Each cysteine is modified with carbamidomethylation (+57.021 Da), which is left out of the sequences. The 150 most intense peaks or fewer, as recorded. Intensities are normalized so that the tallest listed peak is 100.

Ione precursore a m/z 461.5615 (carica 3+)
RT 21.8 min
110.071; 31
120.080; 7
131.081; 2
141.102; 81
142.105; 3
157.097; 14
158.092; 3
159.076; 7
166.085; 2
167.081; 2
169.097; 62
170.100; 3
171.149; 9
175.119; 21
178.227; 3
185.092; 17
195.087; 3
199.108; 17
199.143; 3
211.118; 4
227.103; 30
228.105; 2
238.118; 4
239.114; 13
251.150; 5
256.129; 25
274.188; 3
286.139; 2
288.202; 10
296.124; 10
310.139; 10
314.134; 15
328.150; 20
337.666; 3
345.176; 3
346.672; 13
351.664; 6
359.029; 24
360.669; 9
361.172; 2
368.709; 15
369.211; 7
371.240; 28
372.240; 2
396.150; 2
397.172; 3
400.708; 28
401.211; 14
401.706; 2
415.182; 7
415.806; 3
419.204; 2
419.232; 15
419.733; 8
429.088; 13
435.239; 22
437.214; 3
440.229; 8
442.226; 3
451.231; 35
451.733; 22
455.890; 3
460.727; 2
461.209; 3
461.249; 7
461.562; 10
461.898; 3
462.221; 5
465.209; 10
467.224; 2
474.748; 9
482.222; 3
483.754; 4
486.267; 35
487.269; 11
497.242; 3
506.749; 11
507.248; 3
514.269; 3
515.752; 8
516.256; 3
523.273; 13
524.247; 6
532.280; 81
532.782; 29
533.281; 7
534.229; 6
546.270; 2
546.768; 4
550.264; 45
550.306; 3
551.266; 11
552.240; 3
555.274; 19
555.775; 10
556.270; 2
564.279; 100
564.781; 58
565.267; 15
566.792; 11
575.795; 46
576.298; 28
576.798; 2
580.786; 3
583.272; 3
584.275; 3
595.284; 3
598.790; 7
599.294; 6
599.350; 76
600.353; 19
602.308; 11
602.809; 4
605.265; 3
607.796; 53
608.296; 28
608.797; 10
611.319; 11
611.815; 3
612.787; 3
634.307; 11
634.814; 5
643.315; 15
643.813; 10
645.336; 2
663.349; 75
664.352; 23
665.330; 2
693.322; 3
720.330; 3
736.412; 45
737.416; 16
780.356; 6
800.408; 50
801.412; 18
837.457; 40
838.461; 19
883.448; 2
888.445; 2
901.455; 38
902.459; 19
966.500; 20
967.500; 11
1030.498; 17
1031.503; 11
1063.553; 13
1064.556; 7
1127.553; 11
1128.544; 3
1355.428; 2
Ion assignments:
  175.119 y1 +R
  288.202 y2 +L
  435.239 y3 +M[Oxidation]
  550.264 y4 +D
  663.349 y5 +L
  800.408 y6 +H
  400.708 y6^2
  901.455 y7 +T
  451.231 y7^2
  1030.498 y8 +E
  515.752 y8^2
  1127.553 y9 +P
  564.279 y9^2
  607.796 y10^2 +S
  643.315 y11^2 +A
  169.097 b2 +PA
  256.129 b3 +S
  482.222 b5 +PE
  583.272 b6 +T
  720.330 b7 +H
  360.669 b7^2
  158.092 y1-NH3
  371.240 y3-CH4SO
  486.267 y4-CH4SO
  599.350 y5-CH4SO
  645.336 y5-H2O
  736.412 y6-CH4SO
  368.709 y6-CH4SO^2
  837.457 y7-CH4SO
  883.448 y7-H2O
  419.232 y7-CH4SO^2
  442.226 y7-H2O^2
  966.500 y8-CH4SO
  483.754 y8-CH4SO^2
  506.749 y8-H2O^2
  1063.553 y9-CH4SO
  532.280 y9-CH4SO^2
  555.274 y9-H2O^2
  575.795 y10-CH4SO^2
  598.790 y10-H2O^2
  611.319 y11-CH4SO^2
  634.307 y11-H2O^2
  238.118 b3-H2O
  565.267 b6-H2O
  351.664 b7-H2O^2
  141.102 a2
  440.229 precursor-CH4SO^3
  455.890 precursor-NH3^3
  461.562 precursor^3
  131.081 int AS-CO
  157.097 int SP-CO
  159.076 int AS
  167.081 int SP-H2O
  185.092 int SP
  199.108 int PE-CO
  211.118 int TH-CO
  227.103 int PE
  239.114 int TH
  251.150 int HL
  296.124 int SPE-H2O
  310.139 int PET-H2O
  314.134 int SPE
  328.150 int PET
  415.182 int SPET
  465.209 int PETH
  467.224 int THLD
  693.322 int PETHLD
  110.071 imm(H)
  142.105 a2 13C
  170.100 b2 13C
  228.105 int PE 13C
  361.172 b7^2 13C
  369.211 y6-CH4SO^2 13C
  372.240 y3-CH4SO 13C
  401.211 y6^2 13C
  419.733 y7-CH4SO^2 13C
  451.733 y7^2 13C
  461.898 precursor^3 13C
  487.269 y4-CH4SO 13C
  507.248 y8-H2O^2 13C
  516.256 y8^2 13C
  532.782 y9-CH4SO^2 13C
  533.281 y9-CH4SO^2 13C2
  551.266 y4 13C
  555.775 y9-H2O^2 13C
  564.781 y9^2 13C
  576.298 y10-CH4SO^2 13C
  576.798 y10-CH4SO^2 13C2
  599.294 y10-H2O^2 13C
  600.353 y5-CH4SO 13C
  608.296 y10^2 13C
  608.797 y10^2 13C2
  611.815 y11-CH4SO^2 13C
  634.814 y11-H2O^2 13C
  643.813 y11^2 13C
  664.352 y5 13C
  737.416 y6-CH4SO 13C
  801.412 y6 13C
  838.461 y7-CH4SO 13C
  902.459 y7 13C
  967.500 y8-CH4SO 13C
  1031.503 y8 13C
  1064.556 y9-CH4SO 13C
Top hit: PASPETHLDM[Oxidation]LR
Probability: 0.99
Mods: oxidation on M10 | Chemical formula: C58H95N17O20S | Calculated monoisotopic mass: 1381.6660 Da | Precursor mass error: -2.4 ppm | Backbone bonds with an ion: 11 of 11 | Protein's organism: Homo sapiens

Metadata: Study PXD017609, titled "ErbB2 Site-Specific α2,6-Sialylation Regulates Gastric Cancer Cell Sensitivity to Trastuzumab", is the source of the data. Species sampled: Homo sapiens. Proteins were subjected to digestion with trypsin. Spectra from Orbitrap Fusion, fragmentation method HCD.